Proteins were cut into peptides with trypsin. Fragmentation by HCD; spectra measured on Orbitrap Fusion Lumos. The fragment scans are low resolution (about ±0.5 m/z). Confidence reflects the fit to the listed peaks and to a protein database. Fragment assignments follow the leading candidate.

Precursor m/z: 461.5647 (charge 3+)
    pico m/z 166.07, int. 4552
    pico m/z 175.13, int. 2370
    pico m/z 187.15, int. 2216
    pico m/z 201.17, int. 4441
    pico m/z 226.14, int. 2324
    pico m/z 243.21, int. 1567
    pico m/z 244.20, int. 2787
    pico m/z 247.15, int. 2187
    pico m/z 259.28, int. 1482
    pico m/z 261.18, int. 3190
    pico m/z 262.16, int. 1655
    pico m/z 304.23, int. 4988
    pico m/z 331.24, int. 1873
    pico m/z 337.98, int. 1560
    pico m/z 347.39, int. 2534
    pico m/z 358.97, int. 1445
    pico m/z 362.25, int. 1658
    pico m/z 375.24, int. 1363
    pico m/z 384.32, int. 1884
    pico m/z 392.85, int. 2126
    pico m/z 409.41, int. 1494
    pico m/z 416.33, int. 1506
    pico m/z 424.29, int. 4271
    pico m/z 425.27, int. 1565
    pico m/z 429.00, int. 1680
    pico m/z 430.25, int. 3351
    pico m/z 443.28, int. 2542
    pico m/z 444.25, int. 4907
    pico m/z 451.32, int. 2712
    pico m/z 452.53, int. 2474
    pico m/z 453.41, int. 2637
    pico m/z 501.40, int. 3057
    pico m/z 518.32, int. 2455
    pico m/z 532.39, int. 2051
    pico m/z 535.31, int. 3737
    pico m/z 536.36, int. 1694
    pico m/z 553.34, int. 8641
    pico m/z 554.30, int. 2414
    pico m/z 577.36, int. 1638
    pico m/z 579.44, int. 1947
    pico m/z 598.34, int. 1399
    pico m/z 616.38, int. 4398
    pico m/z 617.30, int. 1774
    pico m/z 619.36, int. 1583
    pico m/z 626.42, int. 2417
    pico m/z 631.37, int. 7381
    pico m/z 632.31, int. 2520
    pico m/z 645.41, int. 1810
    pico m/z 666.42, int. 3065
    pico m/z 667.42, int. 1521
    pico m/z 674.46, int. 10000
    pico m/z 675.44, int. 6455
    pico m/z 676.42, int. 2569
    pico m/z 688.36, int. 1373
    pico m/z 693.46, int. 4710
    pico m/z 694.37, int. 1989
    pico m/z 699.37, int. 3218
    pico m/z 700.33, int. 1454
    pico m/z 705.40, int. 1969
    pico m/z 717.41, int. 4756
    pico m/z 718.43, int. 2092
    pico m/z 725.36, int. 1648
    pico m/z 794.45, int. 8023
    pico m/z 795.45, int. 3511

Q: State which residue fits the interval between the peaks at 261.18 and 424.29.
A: Observed difference: 163.11. Matching residue: tyrosine (Y). Residue mass: 163.06.

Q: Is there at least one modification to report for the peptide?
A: None.

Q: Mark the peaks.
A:
243.21 → y_2-H2O
244.20 → y_2-NH3
261.18 → y_2
384.32 → y_6++
424.29 → y_3
425.27 → y_3 13C
430.25 → b_4
501.40 → b_5
553.34 → y_4
554.30 → y_4 13C
598.34 → b_6-H2O
616.38 → b_6
617.30 → b_6 13C
666.42 → y_5
667.42 → y_5 13C
717.41 → b_7
718.43 → b_7 13C

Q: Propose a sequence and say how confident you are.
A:
1) KATEADTLEYNK (0.99)

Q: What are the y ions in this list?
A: y2, y3, y4, y5 and y6.